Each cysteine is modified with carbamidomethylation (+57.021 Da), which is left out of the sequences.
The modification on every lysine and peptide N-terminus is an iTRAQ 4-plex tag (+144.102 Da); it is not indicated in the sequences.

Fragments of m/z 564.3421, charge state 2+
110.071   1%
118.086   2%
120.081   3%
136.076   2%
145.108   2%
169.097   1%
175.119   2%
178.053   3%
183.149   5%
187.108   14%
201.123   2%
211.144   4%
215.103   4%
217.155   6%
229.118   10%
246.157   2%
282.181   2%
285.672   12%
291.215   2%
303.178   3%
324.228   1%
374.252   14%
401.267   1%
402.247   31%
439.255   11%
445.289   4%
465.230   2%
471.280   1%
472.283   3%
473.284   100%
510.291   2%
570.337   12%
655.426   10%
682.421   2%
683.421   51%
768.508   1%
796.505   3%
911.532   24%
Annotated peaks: y1 +V (118.086) | y2 +V (217.155) | b1 +T (246.157) | b2 +G (303.178) | b3 +V (402.247) | b4 +A (473.284) | b5 +P (570.337) | b6 +I (683.421) | b7 +I (796.505) | b8 +D (911.532) | a3 (374.252) | a4 (445.289) | a6 (655.426) | a7 (768.508) | int(AP) (169.097) | int(PI-CO) (183.149) | int(DV-CO) (187.108) | int(ID-CO) (201.123) | int(PI) (211.144) | int(DV) (215.103) | int(ID) (229.118) | int(API) (282.181) | int(PII) (324.228) | int(PIID) (439.255) | cleaved tag (145.108)
Suggested sequence: TGVAPIIDVV
Conf.: secure
Mods: only the fixed ones | Elemental formula: C49[13C]3H90N11[15N]O15 | Calculated mass: 1126.6720 Da | Error: -2.0 ppm | Explained intensity: 89% | Protein: Large ribosomal subunit protein uL15 (Rpl27a, P14115) | Position in protein: 95-104 | Organism: Mus musculus | Order not fixed by the main ion series: none

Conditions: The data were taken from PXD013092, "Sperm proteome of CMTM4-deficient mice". organism=Mus musculus. The sample: material: sperm; itraq mix: Cmtm4 knockout and wild type. Proteolytic enzyme: trypsin. Tandem mass spectra were obtained on Q Exactive.